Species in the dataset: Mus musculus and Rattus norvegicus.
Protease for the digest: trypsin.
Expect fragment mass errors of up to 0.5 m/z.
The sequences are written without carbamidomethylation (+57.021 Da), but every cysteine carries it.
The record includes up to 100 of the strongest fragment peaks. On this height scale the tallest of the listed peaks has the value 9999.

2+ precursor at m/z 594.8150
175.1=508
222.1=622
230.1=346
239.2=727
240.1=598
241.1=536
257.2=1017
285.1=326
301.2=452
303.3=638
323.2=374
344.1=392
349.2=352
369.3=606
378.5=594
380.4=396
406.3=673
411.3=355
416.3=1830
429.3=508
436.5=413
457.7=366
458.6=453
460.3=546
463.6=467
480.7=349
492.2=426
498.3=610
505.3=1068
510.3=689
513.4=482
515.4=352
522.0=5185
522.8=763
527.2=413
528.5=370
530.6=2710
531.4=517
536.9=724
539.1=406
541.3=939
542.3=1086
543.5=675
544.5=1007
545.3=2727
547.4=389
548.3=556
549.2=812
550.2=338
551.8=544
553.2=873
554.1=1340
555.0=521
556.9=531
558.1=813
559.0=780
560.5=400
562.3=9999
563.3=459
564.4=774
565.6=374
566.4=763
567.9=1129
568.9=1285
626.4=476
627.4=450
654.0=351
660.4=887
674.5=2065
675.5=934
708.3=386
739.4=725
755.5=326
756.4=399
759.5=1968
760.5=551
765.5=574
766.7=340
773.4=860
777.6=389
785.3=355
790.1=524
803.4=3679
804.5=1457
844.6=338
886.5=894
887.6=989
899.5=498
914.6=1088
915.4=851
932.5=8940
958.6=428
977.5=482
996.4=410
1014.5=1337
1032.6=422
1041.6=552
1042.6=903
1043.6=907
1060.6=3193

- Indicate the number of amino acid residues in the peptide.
  9 amino acid residues.

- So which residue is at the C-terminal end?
  R = arginine.

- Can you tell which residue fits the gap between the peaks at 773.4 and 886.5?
  Observed difference: 113.1. Matching residue: leucine or isoleucine (L/I). Residue mass: 113.1.

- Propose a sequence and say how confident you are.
  KQEEEEIKR (prob. 99%)

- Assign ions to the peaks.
  y(1) 175.1, b(2)-H2O 239.2, b(2) 257.2, y(2) 303.3, b(3)-NH3 369.3, y(3) 416.3, b(4) 515.4, y(8)-H2O++ 522.0, y(4) 545.3, y(5) 674.5, y(5) iso1 675.5, b(6) 773.4, y(6) 803.4, y(6) iso1 804.5, b(7) 886.5, y(7) 932.5, b(8)-H2O 996.4, b(8) 1014.5, y(8)-H2O 1042.6, y(8) 1060.6